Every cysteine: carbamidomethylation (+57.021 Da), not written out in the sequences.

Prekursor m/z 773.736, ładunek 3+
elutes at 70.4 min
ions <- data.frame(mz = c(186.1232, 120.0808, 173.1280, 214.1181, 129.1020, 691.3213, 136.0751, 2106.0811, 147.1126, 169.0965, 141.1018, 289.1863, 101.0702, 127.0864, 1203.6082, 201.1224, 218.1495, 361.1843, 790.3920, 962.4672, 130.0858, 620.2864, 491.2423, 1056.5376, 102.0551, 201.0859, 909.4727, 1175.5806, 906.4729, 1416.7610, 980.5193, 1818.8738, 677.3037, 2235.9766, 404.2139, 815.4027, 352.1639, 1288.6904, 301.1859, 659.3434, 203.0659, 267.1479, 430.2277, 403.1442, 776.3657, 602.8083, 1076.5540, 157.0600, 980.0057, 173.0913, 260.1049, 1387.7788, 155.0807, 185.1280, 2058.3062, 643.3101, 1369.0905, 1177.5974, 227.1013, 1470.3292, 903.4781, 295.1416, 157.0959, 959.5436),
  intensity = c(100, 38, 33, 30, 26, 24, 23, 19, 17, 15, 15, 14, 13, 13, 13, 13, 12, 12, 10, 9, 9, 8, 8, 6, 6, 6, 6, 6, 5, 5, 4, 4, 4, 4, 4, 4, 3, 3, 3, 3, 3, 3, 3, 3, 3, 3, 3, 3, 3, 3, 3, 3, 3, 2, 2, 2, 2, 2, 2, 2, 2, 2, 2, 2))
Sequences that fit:
1. NVFFGIRPEDLQLVAESDAAK - 99%
Modified residues: none
Formula: C104H163N27O33
Monoisotopic mass: 2318.1907 Da
Bonds covered: 13 of 20
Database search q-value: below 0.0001
Source protein: ABC transporter domain-containing protein (HMPREF9195_02272, A0AA87NKU6)
Observed mass: 2318.186 Da
Peaks accounted for: y1 147.1126; y2 218.1495; y3 289.1863; y4 404.2139; y5 491.2423; y6 620.2864; y7 691.3213; y8 790.3920; y9 903.4781; y17 2+ 906.4729; y18 2+ 980.0057; y19 2106.0811; b2 214.1181; b3 361.1843; b10 1175.5806; y1-H2O 129.1020; y1-NH3 130.0858; y2-NH3 201.1224; a2 186.1232; internal-AE-CO 173.0913; internal-AE 201.0859; internal-SD 203.0659; internal-PE 227.1013; internal-FF-CO 267.1479; internal-FF 295.1416; internal-FFG 352.1639; internal-AESD 403.1442; Imm-Q 101.0702; Imm-E 102.0551; Imm-F 120.0808

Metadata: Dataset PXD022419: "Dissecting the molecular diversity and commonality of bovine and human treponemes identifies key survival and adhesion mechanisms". Recorded for this sample: material: cell pellet. Protease for the digest: trypsin. The measurements were made on Q Exactive.